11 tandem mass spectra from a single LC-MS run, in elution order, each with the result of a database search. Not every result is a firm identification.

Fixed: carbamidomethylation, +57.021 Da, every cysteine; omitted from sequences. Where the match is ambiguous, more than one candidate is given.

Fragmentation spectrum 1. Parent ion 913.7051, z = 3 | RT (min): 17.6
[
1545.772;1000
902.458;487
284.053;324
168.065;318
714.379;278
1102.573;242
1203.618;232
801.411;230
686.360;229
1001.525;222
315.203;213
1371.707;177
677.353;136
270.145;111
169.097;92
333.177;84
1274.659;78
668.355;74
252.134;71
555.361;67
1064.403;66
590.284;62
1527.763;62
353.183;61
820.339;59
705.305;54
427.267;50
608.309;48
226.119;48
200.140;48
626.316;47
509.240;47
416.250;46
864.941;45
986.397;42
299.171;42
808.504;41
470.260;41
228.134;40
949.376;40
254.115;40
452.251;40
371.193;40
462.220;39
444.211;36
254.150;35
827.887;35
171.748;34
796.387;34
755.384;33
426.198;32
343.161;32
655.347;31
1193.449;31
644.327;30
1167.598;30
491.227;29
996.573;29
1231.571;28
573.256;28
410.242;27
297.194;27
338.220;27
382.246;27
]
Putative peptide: KNLAKPGVTSTS(+79.97)DS(+79.97)EDEDDQEGEK, very weak; alternatively KNLAKPGVTST(+79.97)S(+79.97)DSEDEDDQEGEK, very weak; alternatively KNLAKPGVTST(+79.97)SDS(+79.97)EDEDDQEGEK, very weak; alternatively KNLAKPGVTS(+79.97)TS(+79.97)DSEDEDDQEGEK, very weak
Identified fragments, assuming the first: 333.18 -> y3; 555.36 -> b5; 1064.40 -> y9; 590.28 -> y5; 820.34 -> y7; 705.31 -> y6; 427.27 -> b4; 226.12 -> b2-NH3; 808.50 -> b8; 949.38 -> y8; 462.22 -> y4; 444.21 -> y4-H2O; 1193.45 -> y10; 573.26 -> y5-NH3; 410.24 -> b4-NH3; 338.22 -> b3-H2O

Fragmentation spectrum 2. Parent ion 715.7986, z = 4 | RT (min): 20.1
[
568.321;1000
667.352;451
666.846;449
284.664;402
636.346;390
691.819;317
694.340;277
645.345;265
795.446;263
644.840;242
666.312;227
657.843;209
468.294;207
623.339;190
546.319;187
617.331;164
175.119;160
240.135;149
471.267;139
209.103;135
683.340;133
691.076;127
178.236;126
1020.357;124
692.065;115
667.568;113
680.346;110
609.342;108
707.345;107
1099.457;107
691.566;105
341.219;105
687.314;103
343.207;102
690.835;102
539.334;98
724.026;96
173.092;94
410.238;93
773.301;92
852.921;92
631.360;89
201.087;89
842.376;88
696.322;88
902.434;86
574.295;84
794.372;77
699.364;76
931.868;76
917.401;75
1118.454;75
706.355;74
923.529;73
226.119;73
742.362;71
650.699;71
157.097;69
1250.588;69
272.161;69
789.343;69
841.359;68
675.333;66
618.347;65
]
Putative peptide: AHTESCSCSLQQS(+79.97)PHADNTTPGAPAR, moderate; alternatively AHTESCSCSLQQSPHADNTT(+79.97)PGAPAR, very weak; alternatively AHTESCSCSLQQSPHADNT(+79.97)TPGAPAR, very weak
Identified fragments, assuming the first: 568.32 -> y6; 284.66 -> y6^2; 175.12 -> y1; 240.14 -> internal-APA; 471.27 -> y5; 209.10 -> b2; 1020.36 -> b9; 343.21 -> y3; 773.30 -> b7; 226.12 -> internal-PGA

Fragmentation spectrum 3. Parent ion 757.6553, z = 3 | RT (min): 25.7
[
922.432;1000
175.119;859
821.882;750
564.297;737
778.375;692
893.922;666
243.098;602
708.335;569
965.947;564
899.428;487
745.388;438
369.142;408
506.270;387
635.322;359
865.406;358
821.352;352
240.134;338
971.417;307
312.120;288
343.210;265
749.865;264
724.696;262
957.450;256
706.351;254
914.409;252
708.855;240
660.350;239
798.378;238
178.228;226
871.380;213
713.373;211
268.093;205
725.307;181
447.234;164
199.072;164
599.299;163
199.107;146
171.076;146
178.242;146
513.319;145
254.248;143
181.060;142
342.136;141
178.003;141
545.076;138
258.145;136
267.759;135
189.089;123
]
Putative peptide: (+42.01)-AESGGSSGSSQS(+79.97)PERPSSLADR, moderate; alternatively (+42.01)-AESGGSSGSS(+79.97)QSPERPSSLADR, very weak
Identified fragments, assuming the first: 922.43 -> y19-H3PO4^2; 175.12 -> y1; 821.88 -> y16-H3PO4^2; 564.30 -> y10^2; 778.38 -> y15-H3PO4^2; 893.92 -> y18-H3PO4^2; 243.10 -> b2; 965.95 -> y20-H3PO4^2; 745.39 -> y7; 369.14 -> b4-H2O; 865.41 -> y17-H3PO4^2; 971.42 -> y19^2; 312.12 -> b3-H2O; 749.87 -> y14-H3PO4^2; 706.35 -> y13-H3PO4^2; 914.41 -> y17^2

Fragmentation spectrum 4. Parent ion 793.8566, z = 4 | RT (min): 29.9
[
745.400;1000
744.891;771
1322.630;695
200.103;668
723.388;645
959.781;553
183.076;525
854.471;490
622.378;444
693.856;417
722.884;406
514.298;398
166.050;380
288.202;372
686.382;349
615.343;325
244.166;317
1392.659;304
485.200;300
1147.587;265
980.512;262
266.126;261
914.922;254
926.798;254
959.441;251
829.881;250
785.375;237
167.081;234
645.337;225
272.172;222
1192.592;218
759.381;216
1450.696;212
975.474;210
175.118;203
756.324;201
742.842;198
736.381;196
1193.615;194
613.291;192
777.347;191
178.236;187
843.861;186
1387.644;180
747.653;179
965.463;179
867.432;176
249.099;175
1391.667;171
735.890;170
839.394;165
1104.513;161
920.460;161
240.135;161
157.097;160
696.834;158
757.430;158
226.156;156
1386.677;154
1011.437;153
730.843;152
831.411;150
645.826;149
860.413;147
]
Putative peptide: AQPSDNAPEKGNKSPS(+79.97)PPPDGS(+79.97)PAATPEIR, weak; alternatively AQPSDNAPEKGNKS(+79.97)PSPPPDGS(+79.97)PAATPEIR, very weak
Identified fragments, assuming the first: 200.10 -> b2; 183.08 -> b2-NH3; 854.47 -> y8; 693.86 -> y14-H3PO4^2; 514.30 -> y4; 288.20 -> y2; 686.38 -> y6; 615.34 -> y5; 485.20 -> internal-PSDNA; 980.51 -> y10-H3PO4; 1192.59 -> y12-H3PO4; 175.12 -> y1; 742.84 -> y14^2; 777.35 -> y15-H3PO4^2; 240.14 -> internal-PAA

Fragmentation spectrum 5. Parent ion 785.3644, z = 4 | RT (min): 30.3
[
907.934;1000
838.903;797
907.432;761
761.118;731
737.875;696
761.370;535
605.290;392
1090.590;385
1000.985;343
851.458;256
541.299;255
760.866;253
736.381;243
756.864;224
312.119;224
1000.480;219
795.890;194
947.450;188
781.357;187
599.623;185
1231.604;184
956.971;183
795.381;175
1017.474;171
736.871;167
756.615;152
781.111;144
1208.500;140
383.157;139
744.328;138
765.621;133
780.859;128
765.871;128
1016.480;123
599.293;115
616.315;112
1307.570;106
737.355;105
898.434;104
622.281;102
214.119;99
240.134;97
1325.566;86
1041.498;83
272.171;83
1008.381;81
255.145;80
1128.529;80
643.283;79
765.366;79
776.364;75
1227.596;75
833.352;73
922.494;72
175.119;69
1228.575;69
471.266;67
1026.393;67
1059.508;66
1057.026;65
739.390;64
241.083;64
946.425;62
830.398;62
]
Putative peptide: GS(+79.97)ESGRSTPSLSVHSDSRPPSSTYQQAPR, very weak; alternatively GSES(+79.97)GRSTPSLSVHSDSRPPSSTYQQAPR, very weak; alternatively GSESGRST(+79.97)PSLSVHSDSRPPSSTYQQAPR, very weak; alternatively GSESGRS(+79.97)TPSLSVHSDSRPPSSTYQQAPR, very weak
Identified fragments, assuming the first: 907.93 -> y16^2 13C; 838.90 -> y15^2; 907.43 -> y16^2; 761.12 -> precursor-H3PO4^4 13C; 737.88 -> y13^2; 761.37 -> precursor-H3PO4^4 13C2; 605.29 -> y16^3; 1000.99 -> y18^2 13C; 760.87 -> precursor-H3PO4^4; 1000.48 -> y18^2; 795.89 -> y14^2 13C; 781.36 -> precursor-NH3^4 13C; 1231.60 -> y11; 956.97 -> y17^2; 795.38 -> y14^2; 781.11 -> precursor-NH3^4; 1208.50 -> b12-H2O; 744.33 -> b8-H3PO4; 780.86 -> precursor-H2O^4; 616.32 -> y11^2; 1307.57 -> b13-H2O; 898.43 -> y16-H2O^2; 1325.57 -> b13; 1041.50 -> b11-H3PO4; 272.17 -> y2; 1008.38 -> b10-H2O; 255.15 -> y2-NH3; 1128.53 -> b12-H3PO4; 643.28 -> b7-H3PO4; 1227.60 -> b13-H3PO4; 175.12 -> y1; 471.27 -> y4; 1026.39 -> b10; 1057.03 -> y19^2; 830.40 -> y15-NH3^2

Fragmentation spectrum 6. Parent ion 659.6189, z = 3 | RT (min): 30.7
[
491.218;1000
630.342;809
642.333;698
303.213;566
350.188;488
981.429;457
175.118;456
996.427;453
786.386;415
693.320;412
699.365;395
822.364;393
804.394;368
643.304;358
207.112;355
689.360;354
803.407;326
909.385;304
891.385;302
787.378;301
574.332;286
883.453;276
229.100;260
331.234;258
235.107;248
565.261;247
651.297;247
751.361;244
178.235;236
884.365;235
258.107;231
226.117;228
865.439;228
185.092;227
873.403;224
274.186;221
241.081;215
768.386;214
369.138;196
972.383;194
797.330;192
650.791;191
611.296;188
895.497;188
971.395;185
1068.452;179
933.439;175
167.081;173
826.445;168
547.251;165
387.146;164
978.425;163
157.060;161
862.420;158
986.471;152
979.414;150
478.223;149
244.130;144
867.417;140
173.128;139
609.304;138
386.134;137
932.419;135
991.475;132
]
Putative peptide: KDSFSQESSPSS(+79.97)PSDLAK, strong
PTMs: phosphorylation on S12
Elemental formula: C79H126N21O36P
Stretches of unproven order: K1-D2, S3-F4, S11-S12, P13-D15, L16-K18
Identified fragments: 491.22 -> y9^2; 630.34 -> y6; 350.19 -> y7-H3PO4^2; 981.43 -> y9; 996.43 -> b9; 693.32 -> b6; 699.37 -> y7-H3PO4; 822.36 -> b7; 207.11 -> internal-SF-CO; 909.39 -> b8; 891.39 -> b8-H2O; 883.45 -> y9-H3PO4; 331.23 -> y3; 235.11 -> internal-SF; 565.26 -> b5; 884.37 -> y8; 258.11 -> internal-QE; 226.12 -> b2-H2O; 185.09 -> internal-SP; 1068.45 -> y10; 167.08 -> internal-SP-H2O; 547.25 -> b10^2; 978.43 -> b9-H2O; 979.41 -> b9-NH3; 478.22 -> b4; 244.13 -> b2

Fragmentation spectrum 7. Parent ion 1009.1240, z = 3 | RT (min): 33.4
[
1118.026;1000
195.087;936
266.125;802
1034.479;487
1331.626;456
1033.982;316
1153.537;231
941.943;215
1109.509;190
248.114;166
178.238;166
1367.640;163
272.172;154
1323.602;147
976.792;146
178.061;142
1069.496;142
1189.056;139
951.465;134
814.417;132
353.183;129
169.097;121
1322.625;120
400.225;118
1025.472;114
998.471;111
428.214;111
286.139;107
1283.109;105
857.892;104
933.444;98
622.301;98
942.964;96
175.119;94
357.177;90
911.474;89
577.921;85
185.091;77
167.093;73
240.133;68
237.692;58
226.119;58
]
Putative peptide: GHAPSTAAPAPSPAPMSSSVQS(+79.97)DEERQPR, weak; alternatively GHAPSTAAPAPSPAPMSSS(+79.97)VQSDEERQPR, very weak; alternatively GHAPSTAAPAPSPAPMS(+79.97)SSVQSDEERQPR, very weak; alternatively GHAPSTAAPAPSPAPMSS(+79.97)SVQSDEERQPR, very weak
Identified fragments, assuming the first: 1118.03 -> y21-H3PO4^2; 195.09 -> b2; 266.13 -> b3; 1034.48 -> y19-H3PO4^2 13C; 1331.63 -> y26-H3PO4^2; 1033.98 -> y19-H3PO4^2; 1153.54 -> y22-H3PO4^2; 941.94 -> y17-H3PO4^2; 248.11 -> b3-H2O; 272.17 -> y2; 1069.50 -> y20-H3PO4^2; 1189.06 -> y23-H3PO4^2; 814.42 -> y6; 353.18 -> internal-PAPS; 169.10 -> internal-AP; 998.47 -> y8-H3PO4; 428.21 -> internal-PSTAA; 286.14 -> internal-PST; 1283.11 -> y25-H3PO4^2; 857.89 -> y15-H3PO4^2; 175.12 -> y1; 357.18 -> internal-APST; 185.09 -> internal-PS; 167.09 -> a2; 240.13 -> internal-AAP; 226.12 -> internal-QP

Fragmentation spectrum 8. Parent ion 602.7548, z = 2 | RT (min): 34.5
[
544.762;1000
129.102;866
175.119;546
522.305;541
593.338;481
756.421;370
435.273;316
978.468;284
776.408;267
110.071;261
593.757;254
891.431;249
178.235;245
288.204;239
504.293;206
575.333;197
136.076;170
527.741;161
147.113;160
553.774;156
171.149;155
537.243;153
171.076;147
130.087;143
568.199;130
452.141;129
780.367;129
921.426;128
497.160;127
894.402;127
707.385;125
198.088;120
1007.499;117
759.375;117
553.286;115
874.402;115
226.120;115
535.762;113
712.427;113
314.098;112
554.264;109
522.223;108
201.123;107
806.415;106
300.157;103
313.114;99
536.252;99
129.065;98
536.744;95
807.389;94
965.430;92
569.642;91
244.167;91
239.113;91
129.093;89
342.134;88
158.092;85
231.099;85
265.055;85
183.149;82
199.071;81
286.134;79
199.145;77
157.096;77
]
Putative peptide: QSDS(+79.97)NASFLR, very strong
PTMs: phosphorylation on S4
Elemental formula: C46H74N15O21P
Stretches of unproven order: Q1-S4
Identified fragments: 175.12 -> y1; 522.31 -> y4; 593.34 -> y5; 435.27 -> y3; 978.47 -> y9-H3PO4; 776.41 -> y7-H3PO4; 891.43 -> y8-H3PO4; 288.20 -> y2; 504.29 -> y4-H2O; 575.33 -> y5-H2O; 707.39 -> y6; 198.09 -> b2-H2O; 314.10 -> b3-NH3; 313.11 -> b3-H2O; 158.09 -> y1-NH3; 199.07 -> b2-NH3

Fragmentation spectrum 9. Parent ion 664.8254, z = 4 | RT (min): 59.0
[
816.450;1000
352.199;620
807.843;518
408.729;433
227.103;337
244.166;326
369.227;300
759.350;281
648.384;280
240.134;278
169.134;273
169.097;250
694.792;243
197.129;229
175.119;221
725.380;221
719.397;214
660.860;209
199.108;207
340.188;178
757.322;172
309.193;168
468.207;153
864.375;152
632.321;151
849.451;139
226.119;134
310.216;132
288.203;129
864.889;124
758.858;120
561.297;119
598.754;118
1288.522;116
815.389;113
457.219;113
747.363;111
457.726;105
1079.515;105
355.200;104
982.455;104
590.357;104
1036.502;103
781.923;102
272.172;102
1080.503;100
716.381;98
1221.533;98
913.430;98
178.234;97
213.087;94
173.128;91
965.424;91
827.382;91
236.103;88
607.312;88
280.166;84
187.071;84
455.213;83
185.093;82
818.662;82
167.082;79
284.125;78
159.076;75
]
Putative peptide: TPQPCSRPAS(+79.97)PEPELLPELDSKK, strong
PTMs: phosphorylation on S10
Elemental formula: C111H183N30O41PS
Stretches of unproven order: T1-P2, Q3-R7, P8-E12, P13-E14, L19-K23
Identified fragments: 816.45 -> y7; 807.84 -> b14^2; 408.73 -> y7^2; 694.79 -> b12^2; 719.40 -> y6; 199.11 -> b2; 340.19 -> internal-PEL; 864.38 -> b15^2; 758.86 -> b14-H3PO4^2; 815.39 -> b15-H3PO4^2; 590.36 -> y5; 827.38 -> b7; 455.21 -> internal-PELD

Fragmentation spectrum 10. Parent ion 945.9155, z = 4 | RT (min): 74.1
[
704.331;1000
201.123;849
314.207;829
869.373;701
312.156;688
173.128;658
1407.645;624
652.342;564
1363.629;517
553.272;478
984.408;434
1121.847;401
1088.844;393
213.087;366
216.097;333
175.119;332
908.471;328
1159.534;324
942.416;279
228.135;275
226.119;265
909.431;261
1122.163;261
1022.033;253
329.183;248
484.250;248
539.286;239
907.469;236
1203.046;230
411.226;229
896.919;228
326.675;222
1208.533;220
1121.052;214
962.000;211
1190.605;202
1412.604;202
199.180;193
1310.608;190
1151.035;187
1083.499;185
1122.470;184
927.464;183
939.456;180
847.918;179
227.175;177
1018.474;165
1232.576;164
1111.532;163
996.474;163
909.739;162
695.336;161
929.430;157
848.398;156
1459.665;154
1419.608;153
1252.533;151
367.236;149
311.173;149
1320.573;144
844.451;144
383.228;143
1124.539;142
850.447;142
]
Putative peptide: TLKES(+79.97)DSAEGDETES(+79.97)PEQLVREPWGPTPAPPDR, very weak; alternatively T(+79.97)LKESDSAEGDETES(+79.97)PEQLVREPWGPTPAPPDR, very weak; alternatively TLKESDS(+79.97)AEGDETES(+79.97)PEQLVREPWGPTPAPPDR, very weak
Identified fragments, assuming the first: 652.34 -> y6; 175.12 -> y1; 908.47 -> y16^2; 484.25 -> y4; 907.47 -> y9; 326.68 -> y6^2; 1190.61 -> y11; 844.45 -> y15^2; 850.45 -> y8

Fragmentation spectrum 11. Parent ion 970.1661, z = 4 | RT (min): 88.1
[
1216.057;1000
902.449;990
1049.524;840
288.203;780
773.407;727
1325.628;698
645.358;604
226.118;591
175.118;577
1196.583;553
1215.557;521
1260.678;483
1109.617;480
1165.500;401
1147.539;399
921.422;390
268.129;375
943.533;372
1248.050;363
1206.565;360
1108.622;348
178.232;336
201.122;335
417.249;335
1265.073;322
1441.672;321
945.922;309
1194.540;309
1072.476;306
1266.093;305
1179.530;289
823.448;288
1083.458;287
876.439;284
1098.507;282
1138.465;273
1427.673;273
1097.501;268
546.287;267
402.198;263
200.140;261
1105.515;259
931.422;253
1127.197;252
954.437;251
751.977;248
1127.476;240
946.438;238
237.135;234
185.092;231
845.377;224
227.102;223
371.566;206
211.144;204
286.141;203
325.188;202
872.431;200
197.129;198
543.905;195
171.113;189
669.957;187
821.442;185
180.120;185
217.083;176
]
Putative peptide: SAKDS(+79.97)DDEEEVVHVDRDHFM(+15.99)DEFFEQVEEIR, moderate; alternatively S(+79.97)AKDSDDEEEVVHVDRDHFM(+15.99)DEFFEQVEEIR, very weak
Identified fragments, assuming the first: 902.45 -> y7; 1049.52 -> y8; 288.20 -> y2; 773.41 -> y6; 1325.63 -> y10; 645.36 -> y5; 175.12 -> y1; 1196.58 -> y9; 417.25 -> y3; 546.29 -> y4; 402.20 -> b4

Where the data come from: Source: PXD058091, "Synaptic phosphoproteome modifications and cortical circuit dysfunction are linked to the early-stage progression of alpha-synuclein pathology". Taxon: Mus musculus. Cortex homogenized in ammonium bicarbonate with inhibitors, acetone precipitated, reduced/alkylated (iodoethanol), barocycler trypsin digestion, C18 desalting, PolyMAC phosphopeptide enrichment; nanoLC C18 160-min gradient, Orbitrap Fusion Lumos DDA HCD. The sample: strain: C57; material: sensorimotor cortex homogenate; treatment: monomeric alpha-synuclein (control); time: 3 months post-injection; extract: phosphopeptide enrichment (PolyMAC). Cleavage enzyme: trypsin. Spectra were recorded on Orbitrap Fusion Lumos using HCD fragmentation.